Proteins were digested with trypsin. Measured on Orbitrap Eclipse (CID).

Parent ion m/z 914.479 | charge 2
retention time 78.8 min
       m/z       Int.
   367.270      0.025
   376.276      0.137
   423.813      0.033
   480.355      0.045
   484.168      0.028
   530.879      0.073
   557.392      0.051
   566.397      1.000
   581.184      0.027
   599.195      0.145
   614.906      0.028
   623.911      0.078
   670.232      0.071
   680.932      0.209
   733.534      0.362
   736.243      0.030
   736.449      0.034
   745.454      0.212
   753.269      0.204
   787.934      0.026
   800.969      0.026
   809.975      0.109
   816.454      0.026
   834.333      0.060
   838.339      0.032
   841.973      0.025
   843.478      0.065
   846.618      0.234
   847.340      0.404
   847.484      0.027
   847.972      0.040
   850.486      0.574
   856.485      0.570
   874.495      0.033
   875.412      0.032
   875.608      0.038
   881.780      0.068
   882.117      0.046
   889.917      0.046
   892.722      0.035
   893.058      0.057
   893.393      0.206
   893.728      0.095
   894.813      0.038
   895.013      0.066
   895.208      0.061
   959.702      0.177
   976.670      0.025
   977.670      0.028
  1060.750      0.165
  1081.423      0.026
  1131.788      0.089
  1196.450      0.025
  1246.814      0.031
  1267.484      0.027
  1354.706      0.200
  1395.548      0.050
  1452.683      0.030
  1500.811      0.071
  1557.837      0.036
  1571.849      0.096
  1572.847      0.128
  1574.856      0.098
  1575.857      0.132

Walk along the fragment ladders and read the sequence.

Charge 2+ and m/z 914.479 put the neutral mass of the precursor at 1826.943 Da.

y series from the C-terminal end, starting value H2O + H+ (19.018):
y1 376.276: +357.258 = K(+229.16)
y2 733.534: +357.258 = K(+229.16)
y3 846.618: +113.084 = L/I
y4 959.702: +113.084 = L/I
y5 1060.750: +101.048 = T
y6 1131.788: +71.038 = A
y7 1246.814: +115.026 = D
Final y -> MH+: 581.14 = a stretch of undetermined residues

So far the sequence reads (581.14 Da)DATLLK(+229.16)K(+229.16), with masses in place of the unread parts. L stands for leucine or isoleucine, which have the same mass.

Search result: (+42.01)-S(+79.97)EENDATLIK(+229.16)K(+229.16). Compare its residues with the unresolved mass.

581.14 Da is (+42.01)-S(+79.97)EEN, whose residues add up to 581.137.
Whole peptide: calculated 1826.943 Da, measured 1826.943.

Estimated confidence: 0.99
Matched peaks:
- 376.276: y1
- 733.534: y2
- 846.618: y3
- 959.702: y4
- 1060.750: y5
- 530.879: y5++
- 1131.788: y6
- 566.397: y6++
- 1246.814: y7
- 623.911: y7++
- 680.932: y8++
- 745.454: y9++
- 809.975: y10++
- 1452.683: b10
- 557.392: y6-H2O++
- 614.906: y7-H2O++
- 736.449: y9-H2O++
- 800.969: y10-H2O++
- 484.168: b4-H3PO4
- 599.195: b5-H3PO4
- 670.232: b6-H3PO4
- 1354.706: b10-H3PO4